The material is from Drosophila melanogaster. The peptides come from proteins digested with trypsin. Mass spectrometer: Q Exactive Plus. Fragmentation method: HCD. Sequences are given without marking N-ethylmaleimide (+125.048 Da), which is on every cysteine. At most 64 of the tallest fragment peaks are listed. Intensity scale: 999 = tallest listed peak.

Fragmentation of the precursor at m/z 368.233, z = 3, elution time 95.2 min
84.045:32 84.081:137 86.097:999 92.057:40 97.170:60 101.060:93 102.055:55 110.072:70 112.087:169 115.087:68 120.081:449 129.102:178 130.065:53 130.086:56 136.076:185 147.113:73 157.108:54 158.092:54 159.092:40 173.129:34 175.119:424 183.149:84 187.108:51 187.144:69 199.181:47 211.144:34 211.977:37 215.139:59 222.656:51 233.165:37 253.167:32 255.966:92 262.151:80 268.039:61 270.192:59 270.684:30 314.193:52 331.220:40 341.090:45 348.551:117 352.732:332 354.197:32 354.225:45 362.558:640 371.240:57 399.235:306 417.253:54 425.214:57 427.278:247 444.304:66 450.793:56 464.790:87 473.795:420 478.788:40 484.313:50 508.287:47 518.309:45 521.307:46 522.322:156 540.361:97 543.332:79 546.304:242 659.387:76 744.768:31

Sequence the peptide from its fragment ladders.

The precursor m/z of 368.233 at charge 3+ translates to a neutral mass of 1101.677 Da.

y series, read from the C-terminus, beginning at water plus a proton (19.018):
y1 175.119: +156.101 = R
y2 331.220: +156.101 = R
y3 444.304: +113.084 = L/I
What remains between the final y ion and the whole peptide (MH+)? 658.38 = a stretch of undetermined residues

b ladder from the N-terminus, baseline proton = 1.007:
b2 270.192: +269.185 = possibly L/I + R
b3 399.235: +129.043 = E
b4 546.304: +147.069 = F
b5 659.387: +113.083 = L/I
Difference between MH+ less water and the last b ion: 425.29 = a stretch of undetermined residues

Result: <269.185>EFLLRR, incomplete where a mass is shown. Each L may be isoleucine.

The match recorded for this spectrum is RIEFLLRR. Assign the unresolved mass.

Gap 269.185 -> RI (269.185)
Whole peptide: calculated 1101.677 Da, measured 1101.677.

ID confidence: 99%
Interpreted peaks: y1 +R (175.119) | y2 +R (331.220) | y3 +L (444.304) | y3²⁺ (222.656) | y5²⁺ +FL (352.732) | y6²⁺ +E (417.253) | y7²⁺ +I (473.795) | b2 +RI (270.192) | b3 +E (399.235) | b4 +F (546.304) | b5 +L (659.387) | b7²⁺ +LR (464.790) | y1-H2O (157.108) | y1-NH3 (158.092) | y2-NH3 (314.193) | y3-NH3 (427.278) | y4-NH3 (540.361) | y4-NH3²⁺ (270.684) | b2-NH3 (253.167) | a3 (371.240) | a4 (518.309) | p-NH3³⁺ (362.558) | imm E-H2O (84.045) | imm L/I (86.097) | imm E (102.055) | imm R-NH3 (112.087) | imm F (120.081)